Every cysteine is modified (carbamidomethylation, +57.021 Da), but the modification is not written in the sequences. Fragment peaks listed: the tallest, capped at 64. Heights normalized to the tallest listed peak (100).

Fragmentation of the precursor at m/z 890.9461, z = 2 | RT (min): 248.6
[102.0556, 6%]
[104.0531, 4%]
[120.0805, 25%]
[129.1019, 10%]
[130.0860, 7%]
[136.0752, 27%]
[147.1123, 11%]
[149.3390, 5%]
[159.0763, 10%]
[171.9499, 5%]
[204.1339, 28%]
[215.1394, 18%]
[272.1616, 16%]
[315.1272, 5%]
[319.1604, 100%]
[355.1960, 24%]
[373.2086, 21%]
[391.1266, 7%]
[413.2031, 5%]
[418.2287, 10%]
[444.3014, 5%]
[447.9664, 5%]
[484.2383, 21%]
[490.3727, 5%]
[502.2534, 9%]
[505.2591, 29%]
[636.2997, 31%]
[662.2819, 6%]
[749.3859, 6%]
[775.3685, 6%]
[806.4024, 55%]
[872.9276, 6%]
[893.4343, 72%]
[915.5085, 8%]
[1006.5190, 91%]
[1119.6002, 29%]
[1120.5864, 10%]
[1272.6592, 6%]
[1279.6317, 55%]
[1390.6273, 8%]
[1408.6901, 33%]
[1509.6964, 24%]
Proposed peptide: TGLTECILSGIMSVN(+0.98)GK [99%]
Mods: deamidation on N15
Monoisotopic mass: 1779.8747 Da
Error: +1.7 ppm
Explained intensity: 83%
Bond coverage: 15 of 16
Measured neutral mass: 1779.878 Da
Fragment annotation: imm(E) 102.06; imm(M) 104.05; y1-H2O 129.10; y1-NH3 130.09; y1 147.11; b2 159.08; y2 204.13; int. LT 215.14; b3 272.16; y3 319.16; b4-H2O 355.20; b4 373.21; int. TEC 391.13; y4 418.23; b5-H2O 484.24; b5 502.25; y5 505.26; y6 636.30; b6 662.28; y7 749.39; b7 775.37; y8 806.40; y9 893.43; y10 1006.52; y11 1119.60; y12 1279.63; y13 1408.69

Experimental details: Species: Homo sapiens. Experimental condition: fraction: 06. For these spectra the fragmentation method was HCD.